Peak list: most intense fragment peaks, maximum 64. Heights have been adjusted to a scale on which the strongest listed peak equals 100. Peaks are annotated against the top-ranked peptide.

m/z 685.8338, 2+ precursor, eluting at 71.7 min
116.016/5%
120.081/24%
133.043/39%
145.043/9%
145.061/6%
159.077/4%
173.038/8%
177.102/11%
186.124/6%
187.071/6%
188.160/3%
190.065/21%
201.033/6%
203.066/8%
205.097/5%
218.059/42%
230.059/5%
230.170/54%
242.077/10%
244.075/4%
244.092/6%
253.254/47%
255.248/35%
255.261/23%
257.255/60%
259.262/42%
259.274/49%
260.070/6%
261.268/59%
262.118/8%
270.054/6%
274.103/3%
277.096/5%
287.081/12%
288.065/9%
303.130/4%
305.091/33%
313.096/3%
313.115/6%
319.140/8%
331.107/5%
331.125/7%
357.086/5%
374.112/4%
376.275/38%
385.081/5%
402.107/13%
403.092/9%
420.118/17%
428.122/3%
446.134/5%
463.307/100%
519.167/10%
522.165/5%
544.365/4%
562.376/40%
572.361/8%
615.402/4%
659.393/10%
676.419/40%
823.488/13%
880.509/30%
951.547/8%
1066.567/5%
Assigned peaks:
m/z 376.275: y1
m/z 463.307: y2
m/z 562.376: y3
m/z 676.419: y4
m/z 823.488: y5
m/z 880.509: y6
m/z 951.547: y7
m/z 1066.567: y8
m/z 218.059: b2
m/z 305.091: b3
m/z 420.118: b4
m/z 544.365: y3-H2O
m/z 659.393: y4-NH3
m/z 287.081: b3-H2O
m/z 402.107: b4-H2O
m/z 133.043: a1
m/z 190.065: a2
m/z 277.096: a3
m/z 145.061: internal GS
m/z 159.077: internal DA-CO
m/z 177.102: internal GF-CO
m/z 187.071: internal DA
m/z 203.066: internal SD
m/z 205.097: internal GF
m/z 244.092: internal DAG
m/z 262.118: internal FN
m/z 274.103: internal SDA
m/z 319.140: internal GFN
m/z 331.125: internal GSDA
m/z 120.081: imm(F)
m/z 230.170: whole tag
Leading candidate: C(cam)GSDAGFNVSK(tmt)
Est. probability: 0.99
Modified residues: carbamidomethylation on C1 and a TMT 6/10/11-plex tag on K11 | Error: +2.3 ppm | Bonds covered: 9 of 10 | Protein match: Uncharacterized protein (MGAL_10B009236, A0A8B6CCQ9) | Protein positions: 73-83 | Organism: Mytilus galloprovincialis | Neutral mass: 1369.653 Da

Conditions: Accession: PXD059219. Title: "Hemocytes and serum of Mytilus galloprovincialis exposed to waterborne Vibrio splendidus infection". The sample was prepared from Mytilus galloprovincialis. Sample details: run type: fraction series; material: hemocytes; tmt mix: 5 control and 5 Vibrio splendidus infected pools; fraction: high pH fraction 3. The peptides come from proteins digested with trypsin. Which instrument? LTQ Orbitrap Elite.